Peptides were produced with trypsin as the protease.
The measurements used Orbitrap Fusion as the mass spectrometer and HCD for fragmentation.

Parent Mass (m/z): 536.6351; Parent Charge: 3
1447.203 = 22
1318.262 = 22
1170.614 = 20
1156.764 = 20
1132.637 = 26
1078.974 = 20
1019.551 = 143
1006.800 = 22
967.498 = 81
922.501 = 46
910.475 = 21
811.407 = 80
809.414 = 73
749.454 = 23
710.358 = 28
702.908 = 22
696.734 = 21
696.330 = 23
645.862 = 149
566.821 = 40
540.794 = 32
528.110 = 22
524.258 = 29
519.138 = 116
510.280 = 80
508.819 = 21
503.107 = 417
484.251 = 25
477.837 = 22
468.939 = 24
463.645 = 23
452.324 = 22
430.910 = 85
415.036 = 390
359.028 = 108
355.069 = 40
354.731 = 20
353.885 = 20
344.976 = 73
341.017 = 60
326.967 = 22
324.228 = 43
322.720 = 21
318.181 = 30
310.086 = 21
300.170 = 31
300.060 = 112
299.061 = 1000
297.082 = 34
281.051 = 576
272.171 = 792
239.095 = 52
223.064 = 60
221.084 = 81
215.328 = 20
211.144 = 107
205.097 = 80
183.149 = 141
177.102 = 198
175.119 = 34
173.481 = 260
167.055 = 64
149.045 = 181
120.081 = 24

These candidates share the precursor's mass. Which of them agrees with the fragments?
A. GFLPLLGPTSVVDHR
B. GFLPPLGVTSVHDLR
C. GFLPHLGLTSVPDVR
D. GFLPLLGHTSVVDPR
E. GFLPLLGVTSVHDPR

E.

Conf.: 0.99
Matched peaks: imm(F) = 120.081; y1 = 175.119; a2 = 177.102; b2 = 205.097; y2 = 272.171; b3-H2O = 300.170; b3 = 318.181; int(LPL) = 324.228; y12^3+ = 430.910; y9^2+ = 484.251; y4 = 524.258; y10^2+ = 540.794; y12^2+ = 645.862; y6 = 710.358; y7 = 811.407; y8 = 910.475; y9 = 967.498